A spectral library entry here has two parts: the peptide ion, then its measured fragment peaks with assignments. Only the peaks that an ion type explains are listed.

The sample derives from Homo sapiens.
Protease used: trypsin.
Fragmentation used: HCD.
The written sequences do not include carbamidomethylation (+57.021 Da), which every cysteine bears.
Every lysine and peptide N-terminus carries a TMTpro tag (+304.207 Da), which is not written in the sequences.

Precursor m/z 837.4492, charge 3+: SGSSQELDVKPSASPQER
(175.119,23) (y1) | (226.118,4) (int(PQ)) | (305.215,12) (whole tag) | (355.161,3) (int(PQE)) |
(392.248,8) (b1) | (449.268,3) (b2) | (512.245,9) (y4-NH3) | (529.272,15) (y4) |
(532.377,4) (int(VK)) | (536.300,8) (b3) | (616.302,10) (y5) | (623.332,7) (b4) |
(652.366,9) (y9++) | (687.340,6) (y6) | (701.901,25) (y10++) | (751.390,11) (b5) |
(759.416,6) (y11++) | (774.370,6) (y7) | (815.956,5) (y12++) | (820.461,25) (b10++) |
(831.445,4) (precursor-H2O+++) | (852.435,4) (a6) | (853.413,3) (y8-H2O) | (854.398,7) (y8-NH3) |
(871.424,100) (y8) | (880.430,17) (b6) | (993.515,8) (b7) | (1060.045,3) (y17++) |
(1108.543,37) (b8) | (1207.611,12) (b9) | (1303.726,13) (y9) | (1402.795,10) (y10) |
(1517.819,8) (y11) | (1630.903,4) (y12) | (1759.948,3) (y13)
Confidence in the match: 0.99

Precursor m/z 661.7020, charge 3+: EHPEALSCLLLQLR
(110.071,66) (imm. H) | (158.092,10) (y1-NH3) | (175.119,49) (y1) | (199.107,19) (int(PE-CO)) |
(227.102,33) (int(PE)) | (286.162,20) (b2++) | (288.203,7) (y2) | (298.139,42) (int(PEA)) |
(305.214,16) (whole tag) | (361.153,9) (int(LSC)) | (399.210,63) (b4++) | (406.264,8) (a1) |
(416.261,8) (y3) | (434.257,61) (b1) | (434.728,38) (b5++) | (474.237,8) (int(LSCL)) |
(525.782,8) (b7-H2O++) | (529.343,15) (y4) | (543.322,31) (a2) | (571.316,100) (b2) |
(642.429,24) (y5) | (755.509,20) (y6) | (915.545,14) (y7) | (1002.573,44) (y8) |
(1003.576,52) (y8 isotope) | (1115.659,16) (y9) | (1186.688,21) (y10) | (1187.695,29) (y10 isotope) |
(1315.739,7) (y11)
Confidence in the match: 0.90

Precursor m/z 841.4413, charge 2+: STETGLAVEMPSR
(112.087,11) (imm. R-NH3) | (175.119,65) (y1) | (305.215,34) (whole tag) | (342.177,39) (y3-NH3) |
(359.203,30) (y3) | (392.248,26) (b1) | (490.243,100) (y4) | (493.294,10) (b2) |
(619.286,12) (y5) | (622.337,14) (b3) | (718.351,14) (y6) | (723.390,11) (b4) |
(780.403,42) (b5) | (789.393,18) (y7) | (832.439,40) (precursor-H2O++) | (893.488,27) (b6) |
(959.495,27) (y9) | (964.526,36) (b7) | (1060.542,41) (y10) | (1063.598,14) (b8) |
(1192.637,24) (b9) | (1290.636,23) (y12)
Confidence in the match: 0.99

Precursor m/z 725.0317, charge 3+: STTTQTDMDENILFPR
(120.081,41) (imm. F) | (175.119,56) (y1) | (212.103,14) (int(TQ-H2O)) | (217.082,16) (int(TD)) |
(219.080,9) (int(DM-CO)) | (230.113,19) (int(TQ)) | (244.092,8) (int(EN)) | (245.077,14) (int(DE)) |
(247.075,12) (int(DM)) | (255.145,35) (y2-NH3) | (272.172,100) (y2) | (305.215,15) (whole tag) |
(359.119,14) (int(DEN)) | (392.248,24) (b1) | (402.213,10) (y3-NH3) | (419.240,75) (y3) |
(475.286,11) (b2-H2O) | (493.295,34) (b2) | (532.323,49) (y4) | (566.348,11) (a3) |
(576.332,38) (b3-H2O) | (594.343,74) (b3) | (645.407,17) (y5) | (667.395,9) (a4) |
(677.379,28) (b4-H2O) | (695.390,49) (b4) | (759.450,32) (y6) | (823.449,35) (b5) |
(888.492,34) (y7) | (924.490,11) (b6) | (1003.519,37) (y8) | (1004.520,37) (y8 isotope) |
(1039.523,26) (b7) | (1134.558,21) (y9) | (1135.562,28) (y9 isotope) | (1249.585,15) (y10) |
(1350.630,13) (y11)
Confidence in the match: 0.99

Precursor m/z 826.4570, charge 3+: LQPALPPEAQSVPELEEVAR
(169.097,5) (int(PA)) | (175.119,23) (y1) | (195.113,8) (int(PP)) | (199.107,11) (int(PE-CO)) |
(227.103,24) (int(PE)) | (259.092,4) (int(EE)) | (298.140,12) (int(PEA)) | (305.215,10) (whole tag) |
(324.155,22) (int(PPE)) | (345.224,7) (y3) | (390.305,7) (a1) | (395.192,18) (int(PPEA)) |
(412.218,6) (int(QSVP)) | (418.299,41) (b1) | (426.198,8) (int(PEAQ)) | (469.228,4) (int(PELE)) |
(471.747,4) (y8++) | (474.267,8) (y4) | (518.364,5) (a2) | (523.250,20) (int(PPEAQ)) |
(546.358,93) (b2) | (598.271,5) (int(PELEE)) | (610.282,8) (int(PPEAQS)) | (643.409,5) (b3) |
(686.454,17) (a4) | (714.448,86) (b4) | (716.391,13) (y6) | (845.431,5) (y7) |
(925.465,4) (y8-NH3) | (942.487,100) (y8) | (1041.557,12) (y9) | (1128.589,19) (y10) |
(1129.590,25) (y10 isotope) | (1239.627,5) (y11-NH3) | (1240.624,5) (y11-NH3 isotope) | (1256.643,7) (y11) |
(1327.686,9) (y12) | (1328.685,13) (y12 isotope) | (1456.722,4) (y13) | (1457.727,7) (y13 isotope) |
(1553.778,10) (y14) | (1650.829,5) (y15)
Confidence in the match: 0.99

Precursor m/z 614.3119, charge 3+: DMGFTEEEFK
(120.081,100) (imm. F) | (203.102,6) (int(TE-CO)) | (213.087,8) (int(TE-H2O)) | (231.097,17) (int(TE)) |
(231.112,13) (int(FT-H2O)) | (241.082,15) (int(EE-H2O)) | (249.123,4) (int(FT)) | (259.092,13) (int(EE)) |
(299.698,4) (y2++) | (305.215,14) (whole tag) | (420.241,21) (b1) | (451.320,88) (y1) |
(523.286,3) (a2) | (551.281,14) (b2) | (598.388,44) (y2) | (608.303,58) (b3) |
(709.424,6) (y3-H2O) | (727.435,8) (y3) | (755.370,42) (b4) | (838.403,21) (b5-H2O) |
(957.470,3) (a6) | (985.454,12) (b6) | (1114.506,4) (b7)
Confidence in the match: 0.99